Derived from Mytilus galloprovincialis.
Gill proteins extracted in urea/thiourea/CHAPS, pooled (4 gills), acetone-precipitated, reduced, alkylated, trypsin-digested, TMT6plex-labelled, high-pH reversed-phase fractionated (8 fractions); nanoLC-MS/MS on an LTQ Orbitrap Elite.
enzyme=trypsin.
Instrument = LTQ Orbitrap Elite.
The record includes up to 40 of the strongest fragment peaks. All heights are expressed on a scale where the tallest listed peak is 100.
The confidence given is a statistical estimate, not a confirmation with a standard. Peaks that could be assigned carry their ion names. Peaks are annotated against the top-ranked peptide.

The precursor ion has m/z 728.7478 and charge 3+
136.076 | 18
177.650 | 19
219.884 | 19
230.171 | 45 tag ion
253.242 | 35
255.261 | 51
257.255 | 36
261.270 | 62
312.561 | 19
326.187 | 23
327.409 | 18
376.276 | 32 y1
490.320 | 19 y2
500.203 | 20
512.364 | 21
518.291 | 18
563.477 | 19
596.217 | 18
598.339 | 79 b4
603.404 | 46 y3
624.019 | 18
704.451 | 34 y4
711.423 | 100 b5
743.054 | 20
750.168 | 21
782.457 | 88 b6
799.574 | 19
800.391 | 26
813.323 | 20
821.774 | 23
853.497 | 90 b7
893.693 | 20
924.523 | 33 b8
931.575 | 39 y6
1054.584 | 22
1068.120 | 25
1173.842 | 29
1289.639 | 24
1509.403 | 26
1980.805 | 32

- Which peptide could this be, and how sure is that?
  (tmt)-AEPALAAAEEALNTLNK(tmt), secure, 99%

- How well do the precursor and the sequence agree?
  The theoretical value, m/z 728.7474, yields a relative error of +0.6 ppm.